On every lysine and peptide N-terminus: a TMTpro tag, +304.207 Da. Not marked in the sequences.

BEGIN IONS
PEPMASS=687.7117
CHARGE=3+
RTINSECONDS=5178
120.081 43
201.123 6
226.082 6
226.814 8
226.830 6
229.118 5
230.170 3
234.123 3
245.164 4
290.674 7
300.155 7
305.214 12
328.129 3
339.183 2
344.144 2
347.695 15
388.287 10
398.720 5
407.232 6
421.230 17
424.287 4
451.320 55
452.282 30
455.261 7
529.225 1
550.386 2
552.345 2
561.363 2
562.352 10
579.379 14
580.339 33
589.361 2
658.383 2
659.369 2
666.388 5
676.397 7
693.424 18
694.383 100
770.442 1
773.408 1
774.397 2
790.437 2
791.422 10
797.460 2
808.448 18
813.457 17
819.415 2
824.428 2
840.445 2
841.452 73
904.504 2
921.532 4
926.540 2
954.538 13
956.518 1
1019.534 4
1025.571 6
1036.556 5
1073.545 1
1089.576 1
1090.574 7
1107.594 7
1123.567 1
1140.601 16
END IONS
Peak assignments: y(1) +K at 451.320 | y(2) +Q at 579.379 | y(3) +N at 693.424 | y(4) +D at 808.448 | y(5) +L at 921.532 | y(6) +D at 1036.556 | y(7) +A at 1107.594 | b(1) +F at 452.282 | b(2) +Q at 580.339 | b(3) +N at 694.383 | b(4) +F at 841.452 | b(5) +I at 954.538 | b(6) +A at 1025.571 | b(7) +D at 1140.601 | y(2)-18 at 561.363 | y(2)-17 at 562.352 | y(3)-17 at 676.397 | y(4)-18 at 790.437 | y(4)-17 at 791.422 | y(5)-17 at 904.504 | y(6)-17 at 1019.534 | y(7)-18 at 1089.576 | y(7)-17 at 1090.574 | b(4)-17 at 824.428 | b(7)-17 at 1123.567 | a(1) at 424.287 | a(2) at 552.345 | a(3) at 666.388 | a(4) at 813.457 | a(5) at 926.540 | DL-28 internal at 201.123 | DL internal at 229.118 | IAD internal at 300.155 | DLD internal at 344.144 | imm. F at 120.081 | cleaved tag at 305.214
Peptide: FQNFIADLDNQK
Match probability: 99%
Mods: only the fixed ones; Formula: C81[13C]14H147N19[15N]4O27; Calculated monoisotopic mass: 2060.1188 Da; Share of listed intensity explained: 81%; Cleavages seen: 11 of 11; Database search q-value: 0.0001; Species: Bdellovibrio bacteriovorus

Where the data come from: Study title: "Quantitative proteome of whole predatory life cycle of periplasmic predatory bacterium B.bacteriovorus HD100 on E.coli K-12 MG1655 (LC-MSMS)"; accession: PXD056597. Taxonomy: Bdellovibrio bacteriovorus HD100. Sample conditions: strain: HD100 and K-12 MG1655; material: cell pellet; genotype: wild type; medium: Ca/HEPES buffer. Protease for the digest: trypsin. Spectra were acquired on Orbitrap Fusion Lumos.